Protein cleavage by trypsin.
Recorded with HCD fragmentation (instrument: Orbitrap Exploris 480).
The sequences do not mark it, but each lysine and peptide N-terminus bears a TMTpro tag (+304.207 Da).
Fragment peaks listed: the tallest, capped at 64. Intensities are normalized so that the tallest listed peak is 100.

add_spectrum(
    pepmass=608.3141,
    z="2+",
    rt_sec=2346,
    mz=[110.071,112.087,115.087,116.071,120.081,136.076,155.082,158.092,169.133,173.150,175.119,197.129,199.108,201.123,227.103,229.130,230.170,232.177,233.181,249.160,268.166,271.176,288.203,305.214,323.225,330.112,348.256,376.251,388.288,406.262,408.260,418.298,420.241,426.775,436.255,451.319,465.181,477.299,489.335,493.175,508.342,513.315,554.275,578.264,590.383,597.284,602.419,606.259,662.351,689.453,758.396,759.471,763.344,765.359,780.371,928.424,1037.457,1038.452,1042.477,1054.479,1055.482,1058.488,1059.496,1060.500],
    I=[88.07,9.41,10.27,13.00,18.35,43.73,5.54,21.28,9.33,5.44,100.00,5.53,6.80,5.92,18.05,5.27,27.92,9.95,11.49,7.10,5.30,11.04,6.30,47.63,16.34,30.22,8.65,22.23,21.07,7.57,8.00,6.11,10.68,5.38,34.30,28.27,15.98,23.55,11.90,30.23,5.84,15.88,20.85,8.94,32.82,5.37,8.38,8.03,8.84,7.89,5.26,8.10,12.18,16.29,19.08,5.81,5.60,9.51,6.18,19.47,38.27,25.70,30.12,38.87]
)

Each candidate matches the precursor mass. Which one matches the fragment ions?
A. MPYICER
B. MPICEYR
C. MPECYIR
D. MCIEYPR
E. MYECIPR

Option C. Matched b and y ions: 3 for A, 3 for B, 8 for C, 3 for D and 3 for E.

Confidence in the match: confident
What each peak is: 112.087 Imm-R-17; 136.076 Imm-Y; 158.092 y1-17; 175.119 y1; 271.176 y2-17; 288.203 y2; 305.214 intact tag; 330.112 internal PEC; 408.260 a1; 436.255 b1; 493.175 internal PECY; 554.275 y4; 606.259 internal PECYI; 662.351 b3; 763.344 y6-17; 765.359 b4; 780.371 y6; 928.424 b5